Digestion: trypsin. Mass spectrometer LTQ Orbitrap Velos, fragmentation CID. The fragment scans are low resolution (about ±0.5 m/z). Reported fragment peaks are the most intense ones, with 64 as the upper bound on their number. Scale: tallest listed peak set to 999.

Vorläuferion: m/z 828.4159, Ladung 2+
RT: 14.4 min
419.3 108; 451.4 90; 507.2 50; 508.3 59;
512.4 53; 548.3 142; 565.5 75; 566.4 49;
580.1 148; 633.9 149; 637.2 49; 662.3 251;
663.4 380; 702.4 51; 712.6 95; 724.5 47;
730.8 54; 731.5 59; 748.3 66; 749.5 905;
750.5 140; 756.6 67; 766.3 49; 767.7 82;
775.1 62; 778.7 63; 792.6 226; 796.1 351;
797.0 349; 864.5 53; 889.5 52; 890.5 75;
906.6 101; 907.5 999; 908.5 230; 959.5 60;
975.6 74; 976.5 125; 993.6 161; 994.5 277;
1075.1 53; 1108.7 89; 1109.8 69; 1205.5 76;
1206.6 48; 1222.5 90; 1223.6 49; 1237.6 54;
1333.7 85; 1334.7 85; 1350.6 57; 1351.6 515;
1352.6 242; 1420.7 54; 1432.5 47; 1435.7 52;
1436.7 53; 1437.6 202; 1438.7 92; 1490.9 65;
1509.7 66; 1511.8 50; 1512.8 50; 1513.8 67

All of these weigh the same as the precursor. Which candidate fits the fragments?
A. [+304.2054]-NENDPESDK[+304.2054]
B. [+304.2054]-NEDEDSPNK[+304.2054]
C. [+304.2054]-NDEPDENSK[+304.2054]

B. Counting the matched b and y ions gives 9 for A, 15 for B and 6 for C.

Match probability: 99%
Fragment ions:
b5: 907.5
y4: 749.5
b3: 663.4
b6: 994.5
y3: 662.3
b5 iso1: 908.5
b4: 792.6
y6: 993.6
b2: 548.3
y4 iso1: 750.5
b6-18: 976.5
b1: 419.3
y1: 451.4
y7: 1108.7
b8: 1205.5
b5-17: 890.5
y2: 565.5
y6-18: 975.6
y7 iso1: 1109.8
y4-18: 731.5
y8: 1237.6
y5: 864.5
b5-18: 889.5
b8 iso1: 1206.6